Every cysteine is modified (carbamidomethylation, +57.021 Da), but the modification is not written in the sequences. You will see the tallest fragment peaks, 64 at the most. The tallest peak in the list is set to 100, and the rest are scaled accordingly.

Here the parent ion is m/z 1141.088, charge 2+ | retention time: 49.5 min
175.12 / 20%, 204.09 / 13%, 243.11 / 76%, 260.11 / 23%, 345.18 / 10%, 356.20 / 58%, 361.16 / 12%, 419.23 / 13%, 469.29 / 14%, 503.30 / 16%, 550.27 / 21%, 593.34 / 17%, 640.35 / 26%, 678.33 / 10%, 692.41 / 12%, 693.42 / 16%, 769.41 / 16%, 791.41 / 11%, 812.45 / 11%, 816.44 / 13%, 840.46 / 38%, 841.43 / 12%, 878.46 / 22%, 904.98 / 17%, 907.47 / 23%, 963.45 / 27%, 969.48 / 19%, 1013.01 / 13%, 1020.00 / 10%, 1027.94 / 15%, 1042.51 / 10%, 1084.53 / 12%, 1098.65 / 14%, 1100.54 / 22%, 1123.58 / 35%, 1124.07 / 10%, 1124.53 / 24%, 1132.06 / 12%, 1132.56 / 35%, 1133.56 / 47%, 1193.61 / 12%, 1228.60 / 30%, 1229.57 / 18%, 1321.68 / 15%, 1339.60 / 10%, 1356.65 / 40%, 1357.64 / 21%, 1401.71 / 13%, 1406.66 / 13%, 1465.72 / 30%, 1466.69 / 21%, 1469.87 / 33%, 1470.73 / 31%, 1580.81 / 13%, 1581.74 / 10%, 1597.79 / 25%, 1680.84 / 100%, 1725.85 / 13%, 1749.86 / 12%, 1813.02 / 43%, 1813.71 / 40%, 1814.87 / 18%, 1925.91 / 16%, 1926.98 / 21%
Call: NQILSQQLQQMEAEHNTLR
Reliability: 0.99
Molecular formula: C94H157N31O33S; Intensity explained: 31%; Bonds covered: 14 of 18; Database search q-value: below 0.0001; Measured neutral mass: 2280.161 Da
Assignments: {"175.12": "y1", "503.30": "y4", "640.35": "y5", "769.41": "y6", "969.48": "y8", "1100.54": "y9", "1228.60": "y10", "1356.65": "y11", "1597.79": "y13", "1725.85": "y14", "243.11": "b2", "356.20": "b3", "469.29": "b4", "812.45": "b7", "1339.60": "y11-NH3", "1132.06": "p-H2O^2+", "1132.56": "p-NH3^2+"}

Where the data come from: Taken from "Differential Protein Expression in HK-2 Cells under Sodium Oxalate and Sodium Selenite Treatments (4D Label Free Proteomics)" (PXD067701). The sample was sourced from Homo sapiens. Experimental condition: strain: HK-2; material: cells. The sample was digested using trypsin. Data were collected with HCD fragmentation on Q Exactive.